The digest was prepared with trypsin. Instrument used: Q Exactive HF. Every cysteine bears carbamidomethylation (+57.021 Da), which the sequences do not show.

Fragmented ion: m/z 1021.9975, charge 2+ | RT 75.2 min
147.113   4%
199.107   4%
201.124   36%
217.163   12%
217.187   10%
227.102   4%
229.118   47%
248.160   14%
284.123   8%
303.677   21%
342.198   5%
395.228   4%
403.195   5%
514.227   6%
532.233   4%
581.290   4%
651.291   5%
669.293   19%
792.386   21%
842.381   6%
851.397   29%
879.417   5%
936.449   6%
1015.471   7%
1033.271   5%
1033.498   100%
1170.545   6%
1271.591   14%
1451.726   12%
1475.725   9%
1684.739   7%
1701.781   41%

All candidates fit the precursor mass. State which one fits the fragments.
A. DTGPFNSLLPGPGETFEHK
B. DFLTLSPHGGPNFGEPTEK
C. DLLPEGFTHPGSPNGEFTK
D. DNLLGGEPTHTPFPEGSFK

Option C: DLLPEGFTHPGSPNGEFTK.

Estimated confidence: 99%
Fragment annotation:
147.113,y1
199.107,internal PE-CO
201.124,a2
227.102,internal PE
229.118,b2
248.160,y2
284.123,internal PEG
342.198,b3
395.228,y3
581.290,y5
669.293,internal PEGFTH
792.386,y7
842.381,y16-H2O++
851.397,y16++
879.417,y8
936.449,y9
1015.471,y10-H2O
1033.498,y10
1170.545,y11
1271.591,y12
1684.739,y16-NH3
1701.781,y16